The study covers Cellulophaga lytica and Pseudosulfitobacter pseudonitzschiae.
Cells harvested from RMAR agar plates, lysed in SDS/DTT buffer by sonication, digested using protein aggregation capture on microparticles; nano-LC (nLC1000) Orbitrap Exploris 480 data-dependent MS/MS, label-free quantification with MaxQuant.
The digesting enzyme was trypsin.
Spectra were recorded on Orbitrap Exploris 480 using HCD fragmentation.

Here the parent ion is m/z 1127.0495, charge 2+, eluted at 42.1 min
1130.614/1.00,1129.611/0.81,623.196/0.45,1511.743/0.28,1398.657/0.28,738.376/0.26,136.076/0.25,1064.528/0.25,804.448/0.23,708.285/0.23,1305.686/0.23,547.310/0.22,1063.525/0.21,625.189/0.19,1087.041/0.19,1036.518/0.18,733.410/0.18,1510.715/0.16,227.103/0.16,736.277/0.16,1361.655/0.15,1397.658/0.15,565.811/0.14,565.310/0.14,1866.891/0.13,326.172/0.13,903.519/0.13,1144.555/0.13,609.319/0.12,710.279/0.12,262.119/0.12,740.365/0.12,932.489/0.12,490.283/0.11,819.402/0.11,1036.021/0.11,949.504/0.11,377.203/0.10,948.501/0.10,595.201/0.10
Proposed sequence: GFGSVNGSQNPLYIVDDAPFR
Confidence in the match: 0.90
Intensity explained: 11%
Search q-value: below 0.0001
Protein: TonB-dependent receptor plug (Celly_0667, F0RBA0)
Protein positions: 168-188
Taxon: Cellulophaga lytica
Fragment annotation:
136.08 imm Y
262.12 b(3)
490.28 y(4)
819.40 y(7)
932.49 y(8)
1305.69 y(11)